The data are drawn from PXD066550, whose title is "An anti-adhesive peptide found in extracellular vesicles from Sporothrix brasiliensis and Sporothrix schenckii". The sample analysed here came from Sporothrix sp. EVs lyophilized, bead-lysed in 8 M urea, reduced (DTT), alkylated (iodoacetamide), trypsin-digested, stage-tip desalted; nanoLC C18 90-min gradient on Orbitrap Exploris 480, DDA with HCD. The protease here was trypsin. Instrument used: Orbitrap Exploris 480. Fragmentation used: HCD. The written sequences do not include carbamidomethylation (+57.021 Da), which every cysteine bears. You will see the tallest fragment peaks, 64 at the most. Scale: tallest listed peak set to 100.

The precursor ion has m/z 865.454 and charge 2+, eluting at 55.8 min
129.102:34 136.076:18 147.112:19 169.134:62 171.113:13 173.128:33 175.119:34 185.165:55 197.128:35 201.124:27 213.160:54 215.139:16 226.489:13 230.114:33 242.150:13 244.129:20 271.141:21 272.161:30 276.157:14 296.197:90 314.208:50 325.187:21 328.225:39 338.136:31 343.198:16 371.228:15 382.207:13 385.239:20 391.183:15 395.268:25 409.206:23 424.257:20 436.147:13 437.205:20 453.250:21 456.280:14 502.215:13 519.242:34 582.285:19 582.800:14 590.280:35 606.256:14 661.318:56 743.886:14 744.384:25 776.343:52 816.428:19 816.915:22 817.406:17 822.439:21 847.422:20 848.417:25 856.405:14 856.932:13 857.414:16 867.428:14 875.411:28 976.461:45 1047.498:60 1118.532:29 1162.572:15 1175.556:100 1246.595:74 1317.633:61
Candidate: VLTVAAGAATVDAAQDEK
Reliability: 99%
Modified residues: none | Intensity explained: 63% | Bond coverage: 16 of 17 | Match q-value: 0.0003 | Source protein: DUF3824 domain-containing protein (SEUCBS140593_002869, A0ABP0BA40) | Neutral mass: 1728.893 Da | Residues the ladder does not order: V1-L2
Annotated peaks: {"y12": 1175.556, "b3-H2O": 296.197, "y13": 1246.595, "y14": 1317.633, "y10": 1047.498, "y6": 661.318, "a2": 185.165, "b2": 213.160, "y7": 776.343, "b3": 314.208, "y9": 976.461, "y5": 590.280, "int. LT-H2O": 197.128, "y4": 519.242, "y1-H2O": 129.102, "int. TV-CO": 173.128, "int. TVA": 272.161, "y11": 1118.532, "y8": 875.411, "int. TV": 201.124, "b4-H2O": 395.268, "int. AAQ": 271.141, "int. AAT": 244.129, "y1": 147.112, "int. LT": 215.139, "int. TVAA": 343.198, "y3": 391.183, "y2": 276.157, "int. VAA": 242.150, "int. VA": 171.113, "y4-NH3": 502.215}